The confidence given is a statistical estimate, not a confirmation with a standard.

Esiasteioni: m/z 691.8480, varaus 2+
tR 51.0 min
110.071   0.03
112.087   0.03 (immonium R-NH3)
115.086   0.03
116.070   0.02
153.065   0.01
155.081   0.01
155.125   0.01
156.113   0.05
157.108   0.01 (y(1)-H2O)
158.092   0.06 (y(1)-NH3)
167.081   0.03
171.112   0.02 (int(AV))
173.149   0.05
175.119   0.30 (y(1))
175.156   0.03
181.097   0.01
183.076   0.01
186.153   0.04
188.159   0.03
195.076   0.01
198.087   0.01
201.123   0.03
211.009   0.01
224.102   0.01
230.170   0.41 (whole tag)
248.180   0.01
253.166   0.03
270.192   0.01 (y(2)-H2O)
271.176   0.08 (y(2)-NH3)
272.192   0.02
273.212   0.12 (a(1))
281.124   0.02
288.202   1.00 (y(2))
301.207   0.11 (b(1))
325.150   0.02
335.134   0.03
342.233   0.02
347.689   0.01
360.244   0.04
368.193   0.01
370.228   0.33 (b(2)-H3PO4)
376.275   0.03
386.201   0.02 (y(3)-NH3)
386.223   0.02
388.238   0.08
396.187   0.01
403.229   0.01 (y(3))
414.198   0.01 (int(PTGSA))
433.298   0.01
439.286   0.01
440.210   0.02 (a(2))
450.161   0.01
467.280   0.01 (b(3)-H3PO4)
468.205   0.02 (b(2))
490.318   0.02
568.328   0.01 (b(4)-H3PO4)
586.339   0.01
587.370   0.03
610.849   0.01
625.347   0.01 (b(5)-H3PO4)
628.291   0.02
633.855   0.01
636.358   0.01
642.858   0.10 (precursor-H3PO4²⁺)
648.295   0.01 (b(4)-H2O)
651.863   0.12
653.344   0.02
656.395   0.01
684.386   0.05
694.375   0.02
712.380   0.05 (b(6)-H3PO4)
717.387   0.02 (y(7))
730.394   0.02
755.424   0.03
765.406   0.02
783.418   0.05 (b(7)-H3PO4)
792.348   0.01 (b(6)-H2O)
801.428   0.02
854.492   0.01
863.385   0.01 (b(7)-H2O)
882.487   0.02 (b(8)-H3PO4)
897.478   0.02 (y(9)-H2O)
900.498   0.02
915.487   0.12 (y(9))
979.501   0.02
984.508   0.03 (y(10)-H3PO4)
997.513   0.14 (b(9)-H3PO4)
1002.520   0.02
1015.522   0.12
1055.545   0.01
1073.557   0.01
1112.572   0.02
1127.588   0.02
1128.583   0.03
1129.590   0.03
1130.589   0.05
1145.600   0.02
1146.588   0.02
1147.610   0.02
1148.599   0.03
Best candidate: (+229.16)-AS(+79.97)PTGSAVDIR
Certainty: very high, 99%
Not ruled out: n/a
Modifications: a TMT 6/10/11-plex tag on the N-terminus and phosphorylation on S2
Calculated mass: 1381.6806 Da
Error: +0.6 ppm
Matched intensity: 65%
Bonds covered: 6 of 10
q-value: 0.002
Taxon: Homo sapiens
Specificity: one end was not made by the enzyme
Order not shown by the fragments: P3-T4, G5-V8

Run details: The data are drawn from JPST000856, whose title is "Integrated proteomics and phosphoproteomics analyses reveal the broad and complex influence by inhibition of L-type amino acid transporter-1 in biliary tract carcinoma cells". The sample under study is from Homo sapiens. Sample conditions: strain: HuCCT1; material: biliary tract cancer cells; extract: IMAC phosphopeptide enrichment. Peptides were generated by digestion with trypsin. Recorded on Q Exactive.